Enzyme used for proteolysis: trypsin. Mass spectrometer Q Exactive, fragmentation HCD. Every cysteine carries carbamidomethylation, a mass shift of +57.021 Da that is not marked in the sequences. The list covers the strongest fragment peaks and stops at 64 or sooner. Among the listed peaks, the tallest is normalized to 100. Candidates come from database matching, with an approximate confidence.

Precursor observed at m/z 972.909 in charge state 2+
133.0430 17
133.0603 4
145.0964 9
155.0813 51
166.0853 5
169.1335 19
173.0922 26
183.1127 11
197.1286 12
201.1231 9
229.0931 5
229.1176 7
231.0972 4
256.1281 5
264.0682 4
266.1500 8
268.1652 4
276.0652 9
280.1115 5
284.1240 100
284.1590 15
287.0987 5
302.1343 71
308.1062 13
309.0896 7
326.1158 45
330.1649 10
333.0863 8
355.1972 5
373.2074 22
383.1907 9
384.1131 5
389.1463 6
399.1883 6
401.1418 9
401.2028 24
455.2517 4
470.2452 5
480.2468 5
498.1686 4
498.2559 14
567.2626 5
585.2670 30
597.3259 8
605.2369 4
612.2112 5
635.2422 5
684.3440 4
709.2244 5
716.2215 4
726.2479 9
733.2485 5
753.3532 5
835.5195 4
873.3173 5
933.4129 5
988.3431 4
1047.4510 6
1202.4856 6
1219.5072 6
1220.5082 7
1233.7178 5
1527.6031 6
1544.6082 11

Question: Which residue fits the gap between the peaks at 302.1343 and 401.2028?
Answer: With a residue mass of 99.0684, valine (V) matches the gap of 99.0685.

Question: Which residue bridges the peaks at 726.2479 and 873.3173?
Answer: The gap comes to 147.0694. The residue that fits is phenylalanine (F), residue mass 147.0684.

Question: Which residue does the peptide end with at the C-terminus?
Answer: Residue: phenylalanine (F).

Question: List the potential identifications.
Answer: ATEVPVSWDSFNNGDCF
Reliability: 99%
Also possible: none in contention

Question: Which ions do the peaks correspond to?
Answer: immonium C(cam) (133.04), a2 (145.10), b2-H2O (155.08), y1 (166.09), int VP-CO (169.13), b2 (173.09), int VP (197.13), int EV-CO (201.12), int NN (229.09), int EV (229.12), int TE (231.10), int PVS-H2O (266.15), int DC (276.07), b3-H2O (284.12), int PVS (284.16), int NGD (287.10), b3 (302.13), y2-H2O (308.11), y2 (326.12), int TEV (330.16), int GDC (333.09), a4 (373.21), b4-H2O (383.19), int SWD (389.15), int NNGD (401.14), b4 (401.20), b5-H2O (480.25), y4 (498.17), b5 (498.26), int PVSWD (585.27), b6 (597.33), y5 (612.21), y6-NH3 (709.22), y6 (726.25), y7 (873.32), y13-NH3 (1527.60), y13 (1544.61)

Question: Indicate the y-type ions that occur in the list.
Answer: y1, y2, y4, y5, y6, y7 and y13.